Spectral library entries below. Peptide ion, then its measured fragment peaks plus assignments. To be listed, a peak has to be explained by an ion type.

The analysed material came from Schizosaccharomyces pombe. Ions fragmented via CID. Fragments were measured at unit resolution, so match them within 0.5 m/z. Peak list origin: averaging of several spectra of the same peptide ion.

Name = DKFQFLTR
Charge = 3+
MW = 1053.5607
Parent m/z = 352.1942
120.00 ... 9 = imm F
175.20 ... 4 = y1
195.20 ... 9 = y3++
226.10 ... 11 = b2-H2O
268.90 ... 17 = y4++
276.30 ... 49 = y2
323.80 ... 15 = y5-H2O++
333.90 ... 100 = b5++
373.30 ... 3 = b3-H2O
389.30 ... 79 = y3
406.30 ... 31 = y6++
519.30 ... 25 = b4
536.40 ... 30 = y4
537.50 ... 4 = y4 isotope
666.50 ... 17 = b5
$$$$
Estimated probability: 99%